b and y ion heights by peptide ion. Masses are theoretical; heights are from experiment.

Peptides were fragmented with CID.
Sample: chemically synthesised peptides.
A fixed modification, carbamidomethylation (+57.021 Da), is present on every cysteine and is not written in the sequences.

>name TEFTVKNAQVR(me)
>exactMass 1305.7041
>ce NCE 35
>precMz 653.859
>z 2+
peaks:
picco 189.1346 int. 20 y1; picco 231.0975 int. 110 b2; picco 288.2030 int. 20 y2; picco 365.2219 int. 50 y6++; picco 378.1660 int. 70 b3; picco 414.7561 int. 40 y7++; picco 416.2616 int. 60 y3; picco 446.2322 int. 10 b8++; picco 465.2800 int. 110 y8++; picco 479.2137 int. 120 b4;
picco 487.2987 int. 140 y4; picco 510.2614 int. 10 b9++; picco 538.8142 int. 999 y9++; picco 559.7957 int. 20 b10++; picco 578.2820 int. 60 b5; picco 601.3416 int. 609 y5; picco 603.3355 int. 60 y10++; picco 729.4366 int. 779 y6; picco 820.4199 int. 40 b7; picco 828.5050 int. 290 y7;
picco 891.4570 int. 20 b8; picco 929.5527 int. 200 y8; picco 1019.5156 int. 20 b9; picco 1076.6211 int. 80 y9; picco 1118.5841 int. 50 b10
$$$$

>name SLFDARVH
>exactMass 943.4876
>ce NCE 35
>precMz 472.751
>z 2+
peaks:
picco 156.0768 int. 110 y1; picco 201.1234 int. 210 b2; picco 241.6453 int. 60 y4++; picco 255.1452 int. 30 y2; picco 299.1588 int. 10 y5++; picco 345.6821 int. 20 b6++; picco 348.1918 int. 40 b3; picco 372.6930 int. 999 y6++; picco 411.2463 int. 70 y3; picco 429.2350 int. 90 y7++;
picco 463.2187 int. 280 b4; picco 482.2834 int. 310 y4; picco 597.3104 int. 450 y5; picco 690.3569 int. 50 b6; picco 744.3787 int. 739 y6; picco 789.4254 int. 210 b7
$$$$

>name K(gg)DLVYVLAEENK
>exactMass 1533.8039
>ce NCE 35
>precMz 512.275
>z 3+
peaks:
picco 261.1557 int. 70 y2; picco 295.6426 int. 70 y5++; picco 352.1847 int. 450 y6++; picco 367.1976 int. 50 b5++; picco 390.1983 int. 110 y3; picco 401.7189 int. 140 y7++; picco 416.7318 int. 559 b6++; picco 471.2562 int. 30 b3; picco 473.2738 int. 959 b7++; picco 483.2505 int. 110 y8++;
picco 519.2409 int. 250 y4; picco 570.3246 int. 110 b4; picco 573.3137 int. 250 b9++; picco 589.3268 int. 20 y10++; picco 590.2780 int. 999 y5; picco 637.8350 int. 50 b10++; picco 646.8403 int. 10 y11++; picco 694.8564 int. 110 b11++; picco 703.3621 int. 430 y6; picco 733.3879 int. 340 b5;
picco 802.4305 int. 40 y7; picco 832.4564 int. 559 b6; picco 945.5404 int. 50 b7
$$$$

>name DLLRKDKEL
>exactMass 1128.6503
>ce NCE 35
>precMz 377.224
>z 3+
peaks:
picco 132.1019 int. 21 y1; picco 229.1183 int. 86 b2; picco 313.7029 int. 11 b5++; picco 316.6843 int. 11 y5++; picco 342.2024 int. 32 b3; picco 371.2163 int. 505 b6++; picco 389.2395 int. 21 y3; picco 394.7349 int. 107 y6++; picco 435.2638 int. 64 b7++; picco 451.2769 int. 999 y7++;
picco 499.7851 int. 86 b8++; picco 504.2664 int. 43 y4; picco 507.8189 int. 32 y8++
$$$$

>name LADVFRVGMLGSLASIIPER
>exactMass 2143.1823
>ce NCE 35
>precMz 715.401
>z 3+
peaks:
picco 257.6528 int. 10 y4++; picco 300.1554 int. 30 b3; picco 304.1616 int. 40 y2; picco 314.1949 int. 20 y5++; picco 351.7003 int. 20 b6++; picco 357.7109 int. 20 y6++; picco 393.2294 int. 20 y7++; picco 399.2238 int. 20 b4; picco 401.2143 int. 709 y3; picco 429.7452 int. 10 b8++;
picco 449.7715 int. 20 y8++; picco 493.2875 int. 20 y9++; picco 495.2655 int. 30 b9++; picco 514.2984 int. 999 y4; picco 521.7982 int. 50 y10++; picco 546.2922 int. 30 b5; picco 551.8075 int. 90 b10++; picco 578.3402 int. 70 y11++; picco 580.3182 int. 80 b11++; picco 623.8343 int. 180 b12++;
picco 627.3824 int. 400 y5; picco 643.8605 int. 100 y12++; picco 672.3712 int. 210 y13++; picco 680.3763 int. 390 b13++; picco 702.3933 int. 180 b6; picco 759.4109 int. 380 b15++; picco 785.4516 int. 460 y7; picco 801.4617 int. 90 b7; picco 815.9529 int. 629 b16++; picco 858.4832 int. 100 b8;
picco 872.4949 int. 909 b17++; picco 873.4902 int. 290 y16++; picco 898.5356 int. 80 y8; picco 921.0213 int. 30 b18++; picco 923.0244 int. 40 y17++; picco 980.5378 int. 380 y18++; picco 985.5677 int. 100 y9; picco 989.5237 int. 60 b9; picco 1016.0564 int. 40 y19++; picco 1042.5891 int. 80 y10;
picco 1102.6078 int. 50 b10; picco 1155.6732 int. 20 y11; picco 1159.6293 int. 10 b11; picco 1246.6613 int. 30 b12
$$$$

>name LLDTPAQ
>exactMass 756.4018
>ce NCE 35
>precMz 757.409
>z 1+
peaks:
picco 227.1754 int. 30 b2; picco 315.1663 int. 999 y3; picco 342.2024 int. 20 b3; picco 416.2140 int. 110 y4; picco 443.2500 int. 110 b4; picco 531.2409 int. 80 y5; picco 540.3028 int. 90 b5; picco 611.3399 int. 360 b6; picco 644.3250 int. 30 y6
$$$$

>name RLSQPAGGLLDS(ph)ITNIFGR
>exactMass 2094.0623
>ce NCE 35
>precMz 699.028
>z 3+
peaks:
picco 232.1404 int. 220 y2; picco 243.1452 int. 50 b4++; picco 270.1924 int. 30 b2; picco 327.1901 int. 30 b6++; picco 354.1954 int. 20 y6++; picco 355.7008 int. 30 b7++; picco 357.2245 int. 40 b3; picco 379.2088 int. 999 y3; picco 384.2116 int. 60 b8++; picco 440.7536 int. 210 b9++;
picco 485.2831 int. 200 b4; picco 492.2929 int. 250 y4; picco 494.2366 int. 50 y8++; picco 497.2956 int. 220 b10++; picco 551.7501 int. 140 y9++; picco 554.8091 int. 250 b11++; picco 582.3358 int. 70 b5; picco 606.3358 int. 380 y5; picco 608.2921 int. 330 y10++; picco 638.3083 int. 50 b12++;
picco 653.3729 int. 170 b6; picco 664.8341 int. 110 y11++; picco 707.3835 int. 869 y6; picco 710.3944 int. 50 b7; picco 721.8556 int. 60 y13++; picco 745.3741 int. 210 b14++; picco 757.3741 int. 20 y14++; picco 767.4158 int. 140 b8; picco 802.3956 int. 240 b15++; picco 805.9005 int. 240 y15++;
picco 820.4676 int. 70 y7; picco 858.9376 int. 799 b16++; picco 869.9298 int. 40 y16++; picco 880.4999 int. 240 b9; picco 913.4459 int. 20 y17++; picco 932.4719 int. 569 b17++; picco 960.9826 int. 30 b18++; picco 969.9879 int. 40 y18++; picco 987.4659 int. 120 y8; picco 993.5840 int. 120 b10;
picco 1102.4929 int. 160 y9; picco 1108.6110 int. 20 b11; picco 1215.5769 int. 30 y10
$$$$

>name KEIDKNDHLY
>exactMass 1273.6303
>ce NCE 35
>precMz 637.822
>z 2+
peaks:
picco 258.1448 int. 30 b2; picco 295.1652 int. 50 y2; picco 371.2289 int. 30 b3; picco 432.2242 int. 100 y3; picco 486.2558 int. 130 b4; picco 490.7434 int. 90 b8++; picco 509.2536 int. 20 y8++; picco 547.2511 int. 999 y4; picco 573.7749 int. 140 y9++; picco 614.3508 int. 60 b5;
picco 661.2940 int. 30 y5; picco 789.3890 int. 130 y6; picco 843.4207 int. 130 b7; picco 904.4159 int. 70 y7; picco 980.4796 int. 80 b8; picco 1017.5000 int. 110 y8; picco 1146.5426 int. 60 y9
$$$$

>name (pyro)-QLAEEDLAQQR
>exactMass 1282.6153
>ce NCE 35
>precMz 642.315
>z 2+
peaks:
picco 296.1605 int. 50 b3; picco 303.1775 int. 390 y2; picco 425.2031 int. 210 b4; picco 430.2170 int. 10 y7++; picco 431.2361 int. 799 y3; picco 494.7383 int. 180 y8++; picco 502.2732 int. 719 y4; picco 530.2569 int. 240 y9++; picco 554.2457 int. 150 b5; picco 586.7990 int. 30 y10++;
picco 615.3573 int. 190 y5; picco 669.2726 int. 370 b6; picco 730.3842 int. 390 y6; picco 782.3567 int. 689 b7; picco 853.3938 int. 999 b8; picco 859.4268 int. 360 y7; picco 981.4524 int. 90 b9; picco 988.4694 int. 20 y8; picco 1109.5110 int. 120 b10
$$$$